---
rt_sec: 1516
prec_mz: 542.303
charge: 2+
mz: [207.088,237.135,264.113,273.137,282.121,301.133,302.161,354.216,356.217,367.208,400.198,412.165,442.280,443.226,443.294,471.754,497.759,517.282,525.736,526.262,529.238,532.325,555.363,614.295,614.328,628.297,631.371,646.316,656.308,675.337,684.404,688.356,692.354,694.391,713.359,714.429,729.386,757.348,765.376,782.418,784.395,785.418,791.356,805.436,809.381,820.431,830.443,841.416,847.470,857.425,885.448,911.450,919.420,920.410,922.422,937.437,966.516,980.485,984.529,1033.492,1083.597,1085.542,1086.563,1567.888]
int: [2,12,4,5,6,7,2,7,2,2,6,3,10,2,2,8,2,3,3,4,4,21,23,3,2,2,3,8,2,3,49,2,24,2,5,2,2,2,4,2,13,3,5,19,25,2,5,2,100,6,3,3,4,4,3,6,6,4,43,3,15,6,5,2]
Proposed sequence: VHYELAPVR
Confidence: 0.99
Modified residues: none
Molecular formula: C50H78N14O13
Explained intensity: 55%
Backbone bonds with an ion: 6 of 8
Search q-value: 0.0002
Observed mass: 1082.591 Da
Order taken from the database: P7-R9
Labelled peaks:
- b2+, 237.135
- internal-HY-CO, 273.137
- internal-HY, 301.133
- y3-NH3+, 354.216
- b3+, 400.198
- y4+, 442.280
- b4+, 529.238
- y5+, 555.363
- y6+, 684.404
- b6+, 713.359
- y7-NH3+, 830.443
- y7+, 847.470
- y8-H2O+, 966.516
- y8+, 984.529
- p+, 1083.597

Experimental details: Sample organism: Adineta vaga. The sample: material: whole animal soluble protein extract. Digestion protease: trypsin. Analysis was carried out on timsTOF Pro.